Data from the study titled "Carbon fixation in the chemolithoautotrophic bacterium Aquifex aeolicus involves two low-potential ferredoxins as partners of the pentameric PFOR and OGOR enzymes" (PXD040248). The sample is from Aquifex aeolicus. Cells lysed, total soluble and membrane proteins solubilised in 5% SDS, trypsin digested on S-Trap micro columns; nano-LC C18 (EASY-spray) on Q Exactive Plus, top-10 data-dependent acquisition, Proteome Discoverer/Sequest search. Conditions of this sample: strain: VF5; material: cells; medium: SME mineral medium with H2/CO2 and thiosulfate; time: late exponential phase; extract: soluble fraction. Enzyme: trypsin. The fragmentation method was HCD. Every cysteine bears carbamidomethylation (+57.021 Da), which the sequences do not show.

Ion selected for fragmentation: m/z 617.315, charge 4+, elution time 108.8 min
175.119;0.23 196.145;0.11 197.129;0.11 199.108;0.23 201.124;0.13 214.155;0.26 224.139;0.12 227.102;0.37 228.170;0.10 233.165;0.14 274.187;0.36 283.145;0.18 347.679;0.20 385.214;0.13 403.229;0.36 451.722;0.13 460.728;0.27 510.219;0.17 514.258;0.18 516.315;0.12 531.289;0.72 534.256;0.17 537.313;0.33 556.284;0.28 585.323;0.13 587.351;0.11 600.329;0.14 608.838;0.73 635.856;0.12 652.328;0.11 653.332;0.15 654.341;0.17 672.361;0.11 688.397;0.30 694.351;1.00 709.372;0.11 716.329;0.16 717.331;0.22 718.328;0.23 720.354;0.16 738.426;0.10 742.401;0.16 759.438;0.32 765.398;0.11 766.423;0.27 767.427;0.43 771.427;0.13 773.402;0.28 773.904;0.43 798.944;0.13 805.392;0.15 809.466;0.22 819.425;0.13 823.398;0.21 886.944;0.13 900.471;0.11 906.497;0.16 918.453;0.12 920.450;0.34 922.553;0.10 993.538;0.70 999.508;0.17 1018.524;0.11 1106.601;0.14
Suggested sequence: VKDIESVEIKEFEPEYQEVR, probability 99%
Mods: none
Molecular formula: C110H172N26O38
Calculated monoisotopic mass: 2465.2326 Da
Bond coverage: 14 of 19
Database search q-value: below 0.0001
Protein match: Phosphoglucomutase/phosphomannomutase (pmu, O66791)
Organism: Aquifex aeolicus
Order not shown by the fragments: V1-K2, D3-E5, I9-E11
Explained peaks: 694.351: y5 | 531.289: y4 | 773.904: b13²⁺ | 227.102: int. EP | 274.187: y2 | 403.229: y3 | 920.450: y7 | 460.728: y7²⁺ | 175.119: y1 | 199.108: int. EP-CO | 823.398: y6 | 347.679: y5²⁺ | 514.258: y4-NH3 | 534.256: int. KEFE | 654.341: b6-H2O | 805.392: y6-H2O | 771.427: b7 | 451.722: y7-H2O²⁺ | 385.214: y3-H2O | 585.323: b5 | 886.944: b15²⁺ | 635.856: b11²⁺ | 672.361: b6 | 709.372: b12²⁺ | 765.398: b13-NH3²⁺ | 900.471: b8 | 228.170: b2